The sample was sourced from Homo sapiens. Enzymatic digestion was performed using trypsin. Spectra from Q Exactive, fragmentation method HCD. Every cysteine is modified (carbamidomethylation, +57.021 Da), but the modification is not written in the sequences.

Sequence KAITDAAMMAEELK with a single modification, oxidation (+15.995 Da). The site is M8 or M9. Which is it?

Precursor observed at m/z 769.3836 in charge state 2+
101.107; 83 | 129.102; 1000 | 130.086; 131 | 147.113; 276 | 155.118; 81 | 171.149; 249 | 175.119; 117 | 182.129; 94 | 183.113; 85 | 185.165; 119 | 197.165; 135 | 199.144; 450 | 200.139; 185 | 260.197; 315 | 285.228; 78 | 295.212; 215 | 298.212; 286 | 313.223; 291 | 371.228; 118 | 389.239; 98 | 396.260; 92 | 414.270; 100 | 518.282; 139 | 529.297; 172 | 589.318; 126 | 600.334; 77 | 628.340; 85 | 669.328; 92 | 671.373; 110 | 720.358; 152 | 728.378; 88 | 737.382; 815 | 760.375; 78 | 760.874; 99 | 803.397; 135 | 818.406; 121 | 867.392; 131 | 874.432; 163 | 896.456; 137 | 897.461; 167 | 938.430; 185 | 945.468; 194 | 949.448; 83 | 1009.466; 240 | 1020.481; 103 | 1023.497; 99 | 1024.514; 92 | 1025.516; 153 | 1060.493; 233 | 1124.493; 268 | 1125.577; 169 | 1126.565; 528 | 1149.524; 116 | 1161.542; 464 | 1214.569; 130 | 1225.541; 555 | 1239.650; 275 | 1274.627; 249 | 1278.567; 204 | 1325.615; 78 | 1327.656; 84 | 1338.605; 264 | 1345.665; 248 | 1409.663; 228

The ions y6 at 720.358 and b8 at 818.406 fit M8 and not M9. M8 carries the modification: KAITDAAM[Oxidation]MAEELK.

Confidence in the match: firm, 98%
Peak labels: a1 (101.107) | y1-H2O (129.102) | y1-NH3 (130.086) | y1 (147.113) | b2-H2O (182.129) | b2-NH3 (183.113) | b2 (200.139) | y2 (260.197) | a3 (285.228) | b3-H2O (295.212) | b3 (313.223) | y3-H2O (371.228) | y3 (389.239) | b4-H2O (396.260) | b4 (414.270) | y4 (518.282) | b5 (529.297) | y5 (589.318) | b6 (600.334) | b7 (671.373) | y6 (720.358) | prec-CH4SO++ (737.382) | prec-H2O++ (760.375) | prec-NH3++ (760.874) | y7-CH4SO (803.397) | b8 (818.406) | y7 (867.392) | y8-CH4SO (874.432) | y8 (938.430) | y9-CH4SO (945.468) | b9 (949.448) | y9 (1009.466) | b10 (1020.481) | y10-CH4SO (1060.493) | y10 (1124.493) | b11 (1149.524) | y11-CH4SO (1161.542) | b12-CH4SO (1214.569) | y11 (1225.541) | y12-CH4SO (1274.627) | b12 (1278.567) | b13-CH4SO (1327.656) | y13-CH4SO (1345.665) | y13 (1409.663)
Probable second peptide in the scan: VVVITQNIDELHR [z=2] - y1 (175.119) | b2 (199.144) | b3 (298.212) | y5 (669.328) | y7 (896.456) | y8 (1024.514)